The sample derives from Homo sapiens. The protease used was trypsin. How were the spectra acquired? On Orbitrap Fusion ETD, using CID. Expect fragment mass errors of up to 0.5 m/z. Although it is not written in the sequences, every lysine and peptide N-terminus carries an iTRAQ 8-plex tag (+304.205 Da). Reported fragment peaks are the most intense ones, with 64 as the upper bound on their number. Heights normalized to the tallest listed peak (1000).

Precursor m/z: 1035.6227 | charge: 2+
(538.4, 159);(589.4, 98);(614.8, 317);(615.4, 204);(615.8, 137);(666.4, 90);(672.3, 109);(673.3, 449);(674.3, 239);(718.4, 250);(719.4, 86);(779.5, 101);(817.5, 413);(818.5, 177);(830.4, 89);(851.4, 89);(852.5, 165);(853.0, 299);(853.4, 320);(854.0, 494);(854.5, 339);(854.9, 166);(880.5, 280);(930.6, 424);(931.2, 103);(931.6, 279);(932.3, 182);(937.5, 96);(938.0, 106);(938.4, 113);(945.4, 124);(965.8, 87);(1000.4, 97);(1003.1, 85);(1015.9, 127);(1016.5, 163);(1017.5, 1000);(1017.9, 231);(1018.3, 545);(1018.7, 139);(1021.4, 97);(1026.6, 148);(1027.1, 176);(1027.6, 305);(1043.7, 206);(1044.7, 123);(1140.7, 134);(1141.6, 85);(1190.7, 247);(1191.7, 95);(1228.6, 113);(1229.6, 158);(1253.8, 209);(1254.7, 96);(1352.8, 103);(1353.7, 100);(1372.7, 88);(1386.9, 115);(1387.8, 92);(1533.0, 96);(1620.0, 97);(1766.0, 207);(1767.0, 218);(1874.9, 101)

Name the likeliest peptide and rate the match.
- GNLEVLLFTIQSK 0.99

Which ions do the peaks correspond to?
[(930.6, "b6"), (817.5, "b5"), (1027.6, "y6"), (880.5, "y5"), (718.4, "b4"), (1190.7, "b8"), (1253.8, "y8"), (1043.7, "b7"), (818.5, "b5 13C"), (538.4, "y2"), (1140.7, "y7"), (1044.7, "b7 13C"), (1386.9, "b10-H2O"), (1352.8, "y9"), (779.5, "y4"), (1353.7, "y9 13C"), (589.4, "b3"), (1620.0, "b12"), (1533.0, "b11"), (1254.7, "y8 13C"), (1191.7, "b8 13C"), (666.4, "y3"), (719.4, "b4 13C"), (1141.6, "y7 13C")]